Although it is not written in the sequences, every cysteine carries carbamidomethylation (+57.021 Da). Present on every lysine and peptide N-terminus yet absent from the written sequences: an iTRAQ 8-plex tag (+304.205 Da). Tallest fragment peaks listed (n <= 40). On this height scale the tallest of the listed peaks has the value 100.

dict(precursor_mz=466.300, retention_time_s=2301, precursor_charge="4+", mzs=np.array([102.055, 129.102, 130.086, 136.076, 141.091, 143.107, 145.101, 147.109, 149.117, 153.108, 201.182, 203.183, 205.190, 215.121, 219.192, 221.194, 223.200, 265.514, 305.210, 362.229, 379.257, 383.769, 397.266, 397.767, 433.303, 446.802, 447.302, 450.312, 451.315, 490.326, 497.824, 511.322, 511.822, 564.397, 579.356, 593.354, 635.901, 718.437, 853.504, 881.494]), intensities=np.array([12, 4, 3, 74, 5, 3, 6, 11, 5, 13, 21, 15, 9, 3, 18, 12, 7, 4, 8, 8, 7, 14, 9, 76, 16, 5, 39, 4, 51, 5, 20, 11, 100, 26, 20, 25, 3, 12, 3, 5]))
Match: GKVEYLLK
Reliability: near certain
Formula: C66[13C]21H148N19[15N]3O21; Monoisotopic mass: 1861.1805 Da; Matched intensity: 63%; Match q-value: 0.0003; Residues whose order the peaks leave open: none
Assignments: y1 +K (451.315), y2 +L (564.397), b1 +G (362.229), b2++ +K (397.767), b3++ +V (447.302), b4++ +E (511.822), b5++ +Y (593.354), y1-H2O (433.303), imm E (102.055), imm Y (136.076), whole tag (305.210)

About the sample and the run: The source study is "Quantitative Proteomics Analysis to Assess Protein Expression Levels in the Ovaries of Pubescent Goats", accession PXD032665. The sample was prepared from Capra hircus. Recorded for this sample: strain: Anhui white goat; material: ovary; itraq mix: prepubertal and pubertal ovaries. Protease: trypsin. Which instrument? Q Exactive HF.